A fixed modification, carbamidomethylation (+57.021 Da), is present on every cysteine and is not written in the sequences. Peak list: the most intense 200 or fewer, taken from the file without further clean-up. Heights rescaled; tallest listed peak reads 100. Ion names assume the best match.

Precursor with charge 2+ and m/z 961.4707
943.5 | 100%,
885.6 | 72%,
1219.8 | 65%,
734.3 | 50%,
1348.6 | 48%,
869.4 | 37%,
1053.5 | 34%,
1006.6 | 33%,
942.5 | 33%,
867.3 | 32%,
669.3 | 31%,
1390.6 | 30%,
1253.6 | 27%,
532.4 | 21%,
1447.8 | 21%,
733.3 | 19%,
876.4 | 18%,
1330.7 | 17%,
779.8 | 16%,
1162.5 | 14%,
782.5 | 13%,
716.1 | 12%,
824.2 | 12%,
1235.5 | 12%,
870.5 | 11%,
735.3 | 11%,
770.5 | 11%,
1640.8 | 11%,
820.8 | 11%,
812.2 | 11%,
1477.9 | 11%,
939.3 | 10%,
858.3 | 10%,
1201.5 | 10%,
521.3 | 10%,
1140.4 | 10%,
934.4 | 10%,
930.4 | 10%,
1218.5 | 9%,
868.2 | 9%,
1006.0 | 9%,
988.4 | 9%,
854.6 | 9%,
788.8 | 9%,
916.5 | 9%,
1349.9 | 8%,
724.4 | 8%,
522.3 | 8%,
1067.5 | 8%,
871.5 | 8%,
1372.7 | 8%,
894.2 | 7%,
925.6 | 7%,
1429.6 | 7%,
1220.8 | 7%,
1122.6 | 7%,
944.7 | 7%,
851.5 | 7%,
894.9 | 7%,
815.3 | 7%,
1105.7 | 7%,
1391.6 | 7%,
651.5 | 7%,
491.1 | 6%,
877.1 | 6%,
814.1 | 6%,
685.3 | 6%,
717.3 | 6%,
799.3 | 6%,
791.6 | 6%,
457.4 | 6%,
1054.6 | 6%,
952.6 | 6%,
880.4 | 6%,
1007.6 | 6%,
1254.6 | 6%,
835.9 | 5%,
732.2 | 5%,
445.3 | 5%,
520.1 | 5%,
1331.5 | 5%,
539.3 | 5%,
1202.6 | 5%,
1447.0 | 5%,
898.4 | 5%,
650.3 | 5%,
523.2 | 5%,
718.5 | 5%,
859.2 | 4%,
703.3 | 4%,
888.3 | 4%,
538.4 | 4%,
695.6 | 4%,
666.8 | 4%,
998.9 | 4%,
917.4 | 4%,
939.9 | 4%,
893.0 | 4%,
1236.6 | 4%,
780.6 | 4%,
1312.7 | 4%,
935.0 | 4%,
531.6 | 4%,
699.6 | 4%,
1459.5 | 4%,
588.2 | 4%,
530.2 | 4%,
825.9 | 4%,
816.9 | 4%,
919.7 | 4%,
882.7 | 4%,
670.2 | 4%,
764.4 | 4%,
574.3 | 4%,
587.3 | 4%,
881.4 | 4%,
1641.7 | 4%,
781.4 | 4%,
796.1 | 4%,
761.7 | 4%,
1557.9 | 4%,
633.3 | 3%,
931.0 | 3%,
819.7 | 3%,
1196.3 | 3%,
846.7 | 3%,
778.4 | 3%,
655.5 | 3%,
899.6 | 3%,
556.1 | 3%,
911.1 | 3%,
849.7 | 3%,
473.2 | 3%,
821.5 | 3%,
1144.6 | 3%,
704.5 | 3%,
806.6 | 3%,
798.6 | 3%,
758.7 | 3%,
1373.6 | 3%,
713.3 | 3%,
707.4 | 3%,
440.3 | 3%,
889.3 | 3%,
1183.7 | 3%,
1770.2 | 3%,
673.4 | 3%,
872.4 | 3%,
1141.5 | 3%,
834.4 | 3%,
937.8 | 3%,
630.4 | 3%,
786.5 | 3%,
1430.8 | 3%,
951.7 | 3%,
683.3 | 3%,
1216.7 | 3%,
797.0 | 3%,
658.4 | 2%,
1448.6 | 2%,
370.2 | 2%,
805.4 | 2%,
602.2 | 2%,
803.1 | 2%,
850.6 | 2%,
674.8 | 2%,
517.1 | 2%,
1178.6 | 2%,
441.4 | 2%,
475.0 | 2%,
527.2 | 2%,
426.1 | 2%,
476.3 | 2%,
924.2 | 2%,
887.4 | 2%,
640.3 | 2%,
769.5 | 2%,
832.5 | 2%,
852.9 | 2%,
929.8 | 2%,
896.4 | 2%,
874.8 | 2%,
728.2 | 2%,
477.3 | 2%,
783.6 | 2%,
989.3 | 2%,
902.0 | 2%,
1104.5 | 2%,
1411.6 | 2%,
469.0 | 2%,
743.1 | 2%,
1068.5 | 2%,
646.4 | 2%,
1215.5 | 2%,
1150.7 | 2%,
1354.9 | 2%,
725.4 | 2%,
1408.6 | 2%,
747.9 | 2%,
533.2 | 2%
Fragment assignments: 445.3 (y3); 532.4 (y4); 533.2 (y4+i); 574.3 (b6); 669.3 (y5); 670.2 (y5+i); 685.3 (b7-18); 703.3 (b7); 724.4 (y13^2); 782.5 (y6); 783.6 (y6+i); 788.8 (y14^2); 799.3 (b9-18); 824.2 (y15^2); 867.3 (y16^2); 869.4 (y7); 870.5 (y7+i); 885.6 (b17^2); 898.4 (b10-18); 916.5 (b10); 917.4 (b10+i); 988.4 (y8-18); 989.3 (y8-18+i); 1006.6 (y8); 1007.6 (y8+i); 1053.5 (b11); 1054.6 (b11+i); 1140.4 (b12); 1141.5 (b12+i); 1144.6 (y10-18); 1162.5 (y10); 1201.5 (y11-18); 1219.8 (y11); 1220.8 (y11+i); 1235.5 (b13-18); 1253.6 (b13); 1254.6 (b13+i); 1330.7 (y12-18); 1331.5 (y12-18+i); 1348.6 (y12); 1372.7 (b14-18); 1390.6 (b14); 1391.6 (b14+i); 1447.8 (y13); 1448.6 (y13+i); 1640.8 (b16); 1641.7 (b16+i)
Match: TSSAQVEGGVHSLHSYEK[Label:13C(6)]
Match confidence: near certain
Calculated monoisotopic mass: 1920.9273 Da; Precursor error: -0.2 ppm; Explained intensity: 44%; Bond coverage: 15 of 17; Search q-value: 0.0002; Source protein: Inosine-5'-monophosphate dehydrogenase 2 (Impdh2, P24547); Residues: 494-511; Precursor neutral mass: 1920.927 Da; Residues whose order the peaks leave open: T1-S2, G9-V10

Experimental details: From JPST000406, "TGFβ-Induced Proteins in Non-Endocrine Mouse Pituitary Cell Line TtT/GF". The sample material stems from Mus musculus. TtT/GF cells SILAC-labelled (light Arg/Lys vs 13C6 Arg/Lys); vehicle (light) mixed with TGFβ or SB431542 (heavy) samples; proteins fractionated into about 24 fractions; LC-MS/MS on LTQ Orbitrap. Experimental condition: strain: TtT/GF; material: cultured cells; silac mix: vehicle (light) and TGFβ (heavy); fraction: fraction 12. Digestion enzyme: trypsin. Note that the instrument was LTQ Orbitrap. MS2 resolution: low (0.5 m/z tolerance).